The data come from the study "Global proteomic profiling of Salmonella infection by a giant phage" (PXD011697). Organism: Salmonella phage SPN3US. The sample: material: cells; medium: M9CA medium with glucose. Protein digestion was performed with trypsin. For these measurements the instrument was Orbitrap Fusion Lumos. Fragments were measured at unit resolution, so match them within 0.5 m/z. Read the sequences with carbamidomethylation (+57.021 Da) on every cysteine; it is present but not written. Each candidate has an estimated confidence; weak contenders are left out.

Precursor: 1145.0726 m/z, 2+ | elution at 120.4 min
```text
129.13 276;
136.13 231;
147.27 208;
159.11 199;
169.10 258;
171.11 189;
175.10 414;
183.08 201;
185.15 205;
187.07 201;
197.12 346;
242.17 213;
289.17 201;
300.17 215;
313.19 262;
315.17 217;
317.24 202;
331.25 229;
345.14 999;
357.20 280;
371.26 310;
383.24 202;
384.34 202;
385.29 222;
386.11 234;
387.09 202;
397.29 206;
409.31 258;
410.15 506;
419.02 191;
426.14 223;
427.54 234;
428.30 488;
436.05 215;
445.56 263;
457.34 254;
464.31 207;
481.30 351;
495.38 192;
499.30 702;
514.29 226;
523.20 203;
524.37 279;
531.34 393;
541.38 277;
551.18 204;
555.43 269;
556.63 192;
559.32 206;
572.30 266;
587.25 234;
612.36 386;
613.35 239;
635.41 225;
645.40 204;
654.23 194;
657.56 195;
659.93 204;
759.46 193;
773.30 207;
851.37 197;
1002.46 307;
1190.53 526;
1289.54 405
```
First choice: AGLADAICDLVSTGATLEAN[Deamidated]GLR, near certain, 98%
Precursor error: -0.5 ppm
Matched intensity: 40%
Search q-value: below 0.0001
Observed mass: 2288.131 Da
Peaks accounted for: y3 (345.14), b6 (499.30), y12 (1190.53), b5-H2O (410.15), b5 (428.30), y1 (175.10), y13 (1289.54), y5 (531.34), b7 (612.36), b6-H2O (481.30), y10 (1002.46), b2 (129.13), b4 (313.19), y5-NH3 (514.29), b3 (242.17), y7 (773.30), y13(2+) (645.40), y15(2+) (759.46)